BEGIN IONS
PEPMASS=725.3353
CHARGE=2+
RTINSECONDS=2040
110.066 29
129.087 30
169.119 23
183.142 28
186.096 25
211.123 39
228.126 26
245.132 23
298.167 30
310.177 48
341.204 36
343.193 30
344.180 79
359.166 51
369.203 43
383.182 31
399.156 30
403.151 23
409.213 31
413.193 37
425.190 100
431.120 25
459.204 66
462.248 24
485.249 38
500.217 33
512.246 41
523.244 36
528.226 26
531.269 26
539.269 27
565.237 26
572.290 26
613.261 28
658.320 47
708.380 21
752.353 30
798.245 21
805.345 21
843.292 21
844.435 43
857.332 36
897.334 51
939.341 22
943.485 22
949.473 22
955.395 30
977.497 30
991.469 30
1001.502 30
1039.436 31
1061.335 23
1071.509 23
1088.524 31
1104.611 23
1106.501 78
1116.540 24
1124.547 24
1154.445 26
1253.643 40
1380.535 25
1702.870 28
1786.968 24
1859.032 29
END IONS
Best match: GPFNIESVM(ox)DPID 0.90
Error: +4.6 ppm
Backbone bonds with an ion: 4 of 12
Residues the ladder does not order: G1-E6, S7-V8, P11-D13
Peak assignments: {"344.180": "y3", "1106.501": "b10", "459.204": "y4", "658.320": "b6", "844.435": "b8", "512.246": "b5-NH3", "991.469": "b9", "399.156": "b4-NH3"}

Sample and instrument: Taxonomy: Homo sapiens. Measurement was carried out with no protease digestion. The instrument in this experiment was TripleTOF 5600.